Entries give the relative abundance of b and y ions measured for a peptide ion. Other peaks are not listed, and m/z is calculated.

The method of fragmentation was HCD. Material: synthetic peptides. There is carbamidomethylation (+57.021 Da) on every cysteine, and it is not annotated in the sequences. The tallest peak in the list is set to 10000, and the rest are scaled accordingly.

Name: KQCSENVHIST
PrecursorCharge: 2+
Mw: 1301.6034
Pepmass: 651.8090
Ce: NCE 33
peak_mz: [120.066, 207.098, 257.161, 320.182, 374.158, 417.191, 423.692, 457.241, 492.222, 548.764, 556.309, 592.280, 633.266, 670.352, 747.309, 846.377, 886.427, 983.436, 1046.457, 1174.516]
RelativeIntensity: [200, 600, 500, 300, 200, 200, 200, 1300, 10000, 1700, 100, 1300, 200, 100, 600, 3999, 200, 900, 500, 200]
ion: ["y(1)", "y(2)", "b(2)", "y(3)", "b(6)^2", "b(3)", "b(7)^2", "y(4)", "b(8)^2", "b(9)^2", "y(5)", "b(10)^2", "b(5)", "y(6)", "b(6)", "b(7)", "y(8)", "b(8)", "y(9)", "y(10)"]

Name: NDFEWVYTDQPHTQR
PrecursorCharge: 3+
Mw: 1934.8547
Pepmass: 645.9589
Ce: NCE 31
peak_mz: [175.119, 230.077, 271.146, 303.178, 319.672, 377.146, 383.701, 404.225, 441.215, 491.739, 506.188, 541.284, 573.270, 622.805, 638.337, 692.267, 715.844, 766.395, 780.365, 791.336, 881.422, 982.470, 1145.533, 1244.602, 1430.681]
RelativeIntensity: [1600, 6401, 400, 900, 1000, 5098, 400, 1700, 700, 2300, 1500, 1100, 4700, 1700, 10000, 600, 1100, 3401, 500, 400, 2700, 4700, 5698, 1200, 200]
ion: ["y(1)", "b(2)", "y(4)^2", "y(2)", "y(5)^2", "b(3)", "y(6)^2", "y(3)", "y(7)^2", "y(8)^2", "b(4)", "y(4)", "y(9)^2", "y(10)^2", "y(5)", "b(5)", "y(11)^2", "y(6)", "y(12)^2", "b(6)", "y(7)", "y(8)", "y(9)", "y(10)", "y(11)"]

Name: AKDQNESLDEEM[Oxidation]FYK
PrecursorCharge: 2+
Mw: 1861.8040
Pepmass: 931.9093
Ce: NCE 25
peak_mz: [147.113, 200.139, 310.176, 315.166, 443.225, 457.245, 557.268, 604.280, 630.273, 686.310, 703.791, 733.323, 773.342, 774.830, 777.325, 832.343, 858.857, 862.365, 886.427, 896.391, 977.392, 1001.453, 1090.476, 1130.496, 1177.508, 1259.539, 1306.551, 1406.574, 1420.594, 1548.652, 1553.642, 1663.679, 1716.706]
RelativeIntensity: [2800, 6001, 5698, 4099, 2300, 4099, 2100, 2600, 800, 4299, 1700, 2700, 1500, 300, 1400, 1100, 1200, 6099, 3401, 3799, 6201, 5498, 3701, 1801, 10000, 2500, 4199, 1899, 4600, 2300, 1700, 5498, 1200]
ion: ["y(1)", "b(2)", "y(2)", "b(3)", "b(4)", "y(3)", "b(5)", "y(4)", "b(11)^2", "b(6)", "b(12)^2", "y(5)", "b(7)", "y(12)^2", "b(13)^2", "y(13)^2", "b(14)^2", "y(6)", "b(8)", "y(14)^2", "y(7)", "b(9)", "y(8)", "b(10)", "y(9)", "b(11)", "y(10)", "b(12)", "y(11)", "y(12)", "b(13)", "y(13)", "b(14)"]

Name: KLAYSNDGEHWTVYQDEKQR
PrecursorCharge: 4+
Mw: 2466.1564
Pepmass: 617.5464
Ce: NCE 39
peak_mz: [175.119, 242.186, 280.661, 303.178, 313.223, 338.175, 402.204, 431.272, 476.287, 483.736, 501.241, 533.270, 558.259, 559.266, 560.315, 583.794, 651.299, 675.342, 676.833, 701.823, 745.363, 751.357, 792.389, 803.401, 838.395, 895.908, 952.930, 966.464, 978.453, 996.446, 1065.532, 1115.512, 1166.580, 1352.659]
RelativeIntensity: [10000, 1875, 1250, 5625, 1250, 625, 625, 6873, 625, 1875, 625, 312, 2187, 625, 10000, 1250, 937, 8749, 625, 1875, 1875, 312, 937, 5625, 937, 625, 312, 7811, 1562, 1875, 2813, 937, 5000, 1875]
ion: ["y(1)", "b(2)", "y(4)^2", "y(2)", "b(3)", "y(5)^2", "y(6)^2", "y(3)", "b(4)", "y(7)^2", "b(13)^3", "y(8)^2", "b(10)^2", "y(13)^3", "y(4)", "y(9)^2", "b(11)^2", "y(5)", "y(10)^2", "b(12)^2", "y(11)^2", "b(13)^2", "b(7)", "y(6)", "y(13)^2", "y(14)^2", "y(15)^2", "y(7)", "b(9)", "y(16)^2", "y(8)", "b(10)", "y(9)", "y(10)"]

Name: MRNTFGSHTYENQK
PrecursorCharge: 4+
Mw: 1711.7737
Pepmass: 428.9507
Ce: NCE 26
peak_mz: [147.113, 252.123, 288.149, 355.165, 389.214, 402.192, 404.188, 460.217, 503.239, 503.733, 518.257, 527.918, 532.244, 605.778, 681.320, 782.368]
RelativeIntensity: [600, 600, 400, 400, 600, 1500, 300, 2200, 4600, 800, 700, 1100, 10000, 2500, 1200, 1801]
ion: ["y(1)", "b(4)^2", "b(2)", "y(9)^3", "y(3)", "b(3)", "y(10)^3", "y(7)^2", "b(4)", "y(8)^2", "y(4)", "y(13)^3", "y(9)^2", "y(10)^2", "y(5)", "y(6)"]

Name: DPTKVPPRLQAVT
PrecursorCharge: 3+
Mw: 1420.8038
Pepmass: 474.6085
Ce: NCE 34
peak_mz: [120.066, 213.087, 219.134, 314.135, 319.679, 442.230, 446.256, 502.798, 541.298, 566.827, 602.346, 651.880, 687.415, 1203.684]
RelativeIntensity: [10000, 1200, 400, 1700, 200, 1801, 300, 200, 3000, 3501, 5000, 600, 200, 200]
ion: ["y(1)", "b(2)", "y(2)", "b(3)", "b(6)^2", "b(4)", "b(8)^2", "b(9)^2", "b(5)", "b(10)^2", "b(11)^2", "b(12)^2", "y(6)", "b(11)"]